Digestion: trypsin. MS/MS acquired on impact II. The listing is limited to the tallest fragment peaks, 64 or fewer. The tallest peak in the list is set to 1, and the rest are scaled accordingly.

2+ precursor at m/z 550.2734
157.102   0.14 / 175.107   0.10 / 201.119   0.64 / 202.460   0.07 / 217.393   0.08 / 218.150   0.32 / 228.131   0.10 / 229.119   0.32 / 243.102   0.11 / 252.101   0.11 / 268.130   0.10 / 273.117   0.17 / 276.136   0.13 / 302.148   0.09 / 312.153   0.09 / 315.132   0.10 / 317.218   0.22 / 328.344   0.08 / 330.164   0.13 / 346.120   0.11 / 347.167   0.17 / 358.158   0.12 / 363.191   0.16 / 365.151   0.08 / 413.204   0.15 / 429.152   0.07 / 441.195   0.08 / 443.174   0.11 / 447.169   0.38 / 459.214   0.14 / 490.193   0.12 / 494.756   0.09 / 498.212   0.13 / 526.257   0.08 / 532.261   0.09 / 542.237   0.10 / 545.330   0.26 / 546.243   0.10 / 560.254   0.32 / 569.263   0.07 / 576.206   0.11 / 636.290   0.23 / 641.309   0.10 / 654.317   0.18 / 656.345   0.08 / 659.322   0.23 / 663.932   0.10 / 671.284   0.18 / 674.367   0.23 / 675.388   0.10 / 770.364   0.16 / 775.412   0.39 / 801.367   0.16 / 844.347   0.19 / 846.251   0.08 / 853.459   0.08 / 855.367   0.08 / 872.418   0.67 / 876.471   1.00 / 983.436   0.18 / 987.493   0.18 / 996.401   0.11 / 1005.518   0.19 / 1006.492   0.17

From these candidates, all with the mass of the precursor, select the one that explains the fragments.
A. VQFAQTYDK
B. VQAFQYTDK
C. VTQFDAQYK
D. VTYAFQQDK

It is B, VQAFQYTDK.

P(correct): 98%
Interpreted peaks:
363.191 → y3
526.257 → y4
654.317 → y5
801.367 → y6
872.418 → y7
228.131 → b2
636.290 → y5-H2O
983.436 → y8-NH3